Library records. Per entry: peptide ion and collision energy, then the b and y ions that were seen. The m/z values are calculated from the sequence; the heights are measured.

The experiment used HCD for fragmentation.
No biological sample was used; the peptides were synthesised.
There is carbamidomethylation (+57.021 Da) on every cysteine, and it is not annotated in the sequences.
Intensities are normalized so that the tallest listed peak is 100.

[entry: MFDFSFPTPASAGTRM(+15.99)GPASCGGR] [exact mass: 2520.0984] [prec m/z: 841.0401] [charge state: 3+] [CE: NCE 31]
Ion m/z | I(rel) | assignment
:--- | :--- | :---
175.119 | 9 | y1+
279.116 | 17 | b2+
394.143 | 40 | b3+
449.193 | 2 | y4+
541.212 | 3 | b4+
611.774 | 2 | y12++
628.244 | 4 | b5+
690.809 | 4 | y14++
726.328 | 2 | y15++
761.336 | 4 | y8+
774.854 | 11 | y16++
825.378 | 7 | y17++
873.904 | 100 | y18++
947.438 | 22 | y19++
990.954 | 26 | y20++
1064.472 | 12 | y10+
1064.489 | 12 | y21++
1122.002 | 9 | y22++
END

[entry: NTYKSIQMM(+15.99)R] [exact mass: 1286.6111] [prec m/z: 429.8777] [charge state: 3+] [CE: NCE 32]
Ion m/z | I(rel) | assignment
:--- | :--- | :---
175.119 | 66 | y1+
216.098 | 25 | b2+
227.101 | 11 | y3++
322.154 | 31 | y2+
453.195 | 100 | y3+
455.236 | 35 | y7++
507.256 | 11 | b4+
536.768 | 15 | y8++
581.253 | 61 | y4+
594.288 | 6 | b5+
694.337 | 18 | y5+
781.370 | 65 | y6+
909.464 | 10 | y7+
END

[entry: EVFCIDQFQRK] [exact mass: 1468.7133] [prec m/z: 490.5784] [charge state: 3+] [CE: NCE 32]
Ion m/z | I(rel) | assignment
:--- | :--- | :---
147.113 | 3 | y1+
229.118 | 7 | b2+
289.674 | 2 | y4++
303.214 | 8 | y2+
353.703 | 10 | y5++
411.217 | 26 | y6++
431.272 | 12 | y3+
467.759 | 48 | y7++
536.217 | 4 | b4+
547.774 | 100 | y8++
578.341 | 21 | y4+
621.308 | 61 | y9++
670.843 | 2 | y10++
706.399 | 26 | y5+
821.426 | 51 | y6+
934.510 | 26 | y7+
1094.541 | 4 | y8+
END

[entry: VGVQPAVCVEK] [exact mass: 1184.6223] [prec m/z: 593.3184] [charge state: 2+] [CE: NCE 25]
Ion m/z | I(rel) | assignment
:--- | :--- | :---
147.113 | 2 | y1+
157.097 | 6 | b2+
256.166 | 17 | b3+
276.155 | 2 | y2+
317.665 | 1 | y5++
353.184 | 1 | y6++
375.224 | 1 | y3+
384.224 | 35 | b4+
401.710 | 4 | y7++
465.739 | 9 | y8++
481.277 | 1 | b5+
515.273 | 3 | y9++
535.254 | 10 | y4+
543.784 | 1 | y10++
552.314 | 1 | b6+
634.323 | 3 | y5+
651.382 | 2 | b7+
705.360 | 4 | y6+
802.413 | 100 | y7+
811.413 | 1 | b8+
910.482 | 1 | b9+
930.471 | 9 | y8+
1029.540 | 1 | y9+
1039.524 | 1 | b10+
1086.561 | 3 | y10+
END

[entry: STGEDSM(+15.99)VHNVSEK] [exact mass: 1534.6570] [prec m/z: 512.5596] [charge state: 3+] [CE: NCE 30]
Ion m/z | I(rel) | assignment
:--- | :--- | :---
147.113 | 12 | y1+
189.087 | 31 | b2+
276.155 | 5 | y2+
363.187 | 8 | y3+
523.750 | 20 | y9++
576.299 | 7 | y5+
581.264 | 21 | y10++
645.785 | 11 | y11++
674.296 | 100 | y12++
713.358 | 15 | y6+
724.820 | 6 | y13++
812.426 | 10 | y7+
END

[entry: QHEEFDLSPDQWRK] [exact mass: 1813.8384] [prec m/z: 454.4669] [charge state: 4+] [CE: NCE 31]
Ion m/z | I(rel) | assignment
:--- | :--- | :---
147.113 | 6 | y1+
266.125 | 8 | b2+
277.149 | 3 | y6+++
303.214 | 1 | y2+
309.180 | 1 | y4++
366.693 | 7 | y5++
393.656 | 2 | b6++
395.167 | 12 | b3+
415.219 | 100 | y6++
458.735 | 55 | y7++
489.293 | 7 | y3+
515.277 | 11 | y8++
524.210 | 19 | b4+
572.791 | 15 | y9++
617.352 | 22 | y4+
671.278 | 4 | b5+
732.379 | 23 | y5+
786.305 | 7 | b6+
829.432 | 31 | y6+
916.464 | 10 | y7+
END